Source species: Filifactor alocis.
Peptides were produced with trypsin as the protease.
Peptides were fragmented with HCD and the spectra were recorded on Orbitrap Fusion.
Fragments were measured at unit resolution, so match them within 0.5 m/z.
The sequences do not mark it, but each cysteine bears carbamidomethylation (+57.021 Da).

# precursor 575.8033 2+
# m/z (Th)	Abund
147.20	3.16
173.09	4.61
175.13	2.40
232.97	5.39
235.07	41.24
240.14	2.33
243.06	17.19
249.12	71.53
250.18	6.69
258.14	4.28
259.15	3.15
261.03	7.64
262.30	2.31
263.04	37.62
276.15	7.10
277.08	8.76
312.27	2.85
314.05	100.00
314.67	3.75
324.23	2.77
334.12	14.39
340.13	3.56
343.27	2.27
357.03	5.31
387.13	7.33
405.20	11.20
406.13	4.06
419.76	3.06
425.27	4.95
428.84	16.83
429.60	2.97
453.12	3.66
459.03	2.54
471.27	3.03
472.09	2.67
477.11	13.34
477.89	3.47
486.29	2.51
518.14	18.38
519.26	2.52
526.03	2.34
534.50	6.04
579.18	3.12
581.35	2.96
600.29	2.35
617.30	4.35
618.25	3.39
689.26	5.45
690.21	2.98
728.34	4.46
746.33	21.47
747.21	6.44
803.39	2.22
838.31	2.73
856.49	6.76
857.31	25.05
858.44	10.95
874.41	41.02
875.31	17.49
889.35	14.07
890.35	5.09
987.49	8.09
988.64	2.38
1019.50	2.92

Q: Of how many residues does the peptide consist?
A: 9 residues in total.

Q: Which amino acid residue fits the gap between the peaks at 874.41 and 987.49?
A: A gap of 113.08 fits leucine or isoleucine (L/I), residue mass 113.08.

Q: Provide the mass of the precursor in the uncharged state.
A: 1149.592 Da, calculated as (m/z − 1.00728) × 2.

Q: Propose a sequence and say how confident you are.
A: YIQEVIEEK
Match confidence: 99%
Runners-up: n/a

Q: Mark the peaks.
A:
147.20 → y1
249.12 → a2
258.14 → y2-H2O
276.15 → y2
277.08 → b2
405.20 → y3 or b3
428.84 → y7-H2O++
518.14 → y4
519.26 → y4 isotope
600.29 → y5-NH3
617.30 → y5
746.33 → y6 or b6
856.49 → y7-H2O
857.31 → b7-H2O or y7-NH3
874.41 → y7
987.49 → y8
988.64 → y8 isotope

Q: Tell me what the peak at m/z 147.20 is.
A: m/z 147.20 = y1; the last residue (K), charge 1+.

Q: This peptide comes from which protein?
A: V-type ATP synthase subunit D (atpD, D6GT65), residues 181 to 189.

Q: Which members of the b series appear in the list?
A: b2.

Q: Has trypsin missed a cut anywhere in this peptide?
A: No, none.